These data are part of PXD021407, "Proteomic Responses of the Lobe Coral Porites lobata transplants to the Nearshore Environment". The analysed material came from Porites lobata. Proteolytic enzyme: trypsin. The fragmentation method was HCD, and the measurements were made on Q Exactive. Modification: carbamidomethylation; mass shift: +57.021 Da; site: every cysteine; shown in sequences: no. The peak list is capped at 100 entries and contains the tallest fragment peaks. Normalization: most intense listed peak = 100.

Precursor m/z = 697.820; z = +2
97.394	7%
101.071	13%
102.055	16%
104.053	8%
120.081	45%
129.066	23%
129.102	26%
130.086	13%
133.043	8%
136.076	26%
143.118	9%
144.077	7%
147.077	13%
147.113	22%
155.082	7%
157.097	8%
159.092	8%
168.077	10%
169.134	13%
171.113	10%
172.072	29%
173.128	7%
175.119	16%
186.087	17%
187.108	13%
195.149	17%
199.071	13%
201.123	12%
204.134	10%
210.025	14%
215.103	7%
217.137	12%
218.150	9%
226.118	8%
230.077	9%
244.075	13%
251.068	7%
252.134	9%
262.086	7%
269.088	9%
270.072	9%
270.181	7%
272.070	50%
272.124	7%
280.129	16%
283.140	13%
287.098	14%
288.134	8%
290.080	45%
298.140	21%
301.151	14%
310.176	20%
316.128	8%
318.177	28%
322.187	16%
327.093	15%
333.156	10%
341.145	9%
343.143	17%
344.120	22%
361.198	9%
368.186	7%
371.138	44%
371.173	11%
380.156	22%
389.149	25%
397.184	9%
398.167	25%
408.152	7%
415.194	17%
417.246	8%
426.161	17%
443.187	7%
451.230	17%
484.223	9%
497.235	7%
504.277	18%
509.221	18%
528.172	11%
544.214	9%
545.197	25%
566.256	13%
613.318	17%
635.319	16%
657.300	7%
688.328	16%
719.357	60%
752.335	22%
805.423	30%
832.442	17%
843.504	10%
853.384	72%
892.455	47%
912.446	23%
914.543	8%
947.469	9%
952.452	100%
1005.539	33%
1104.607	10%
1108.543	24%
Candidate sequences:
- NGDGVVTWDEFR, secure
Modified residues: none
Elemental formula: C61H87N17O21
Explained intensity: 29%
Protein match: EF-hand domain-containing protein (PLOB_00016615, A0ABN8NHN0)
Location: 141-152
Species: Porites lobata
Residues whose order the peaks leave open: N1-G2
Explained peaks:
* 102.055 = imm(E)
* 120.081 = imm(F)
* 144.077 = a2
* 159.092 = imm(W)
* 172.072 = b2
* 175.119 = y1
* 230.077 = int. GDG
* 269.088 = b3-H2O
* 270.072 = b3-NH3
* 272.124 = int. DGV
* 287.098 = b3
* 322.187 = y2
* 327.093 = b4-NH3
* 344.120 = b4
* 415.194 = a5
* 426.161 = b5-NH3
* 443.187 = b5
* 451.230 = y3
* 566.256 = y4
* 752.335 = y5
* 853.384 = y6
* 952.452 = y7
* 1108.543 = y9
Another precursor seems to contribute: ECVLSGLMSVNGK [z=2] - y1 147.113, y2 204.134, b2 290.080, y3 318.177, b3 389.149, y4 417.246, y5 504.277, y6 635.319, y8 805.423, y9 892.455, y10 1005.539, y11 1104.607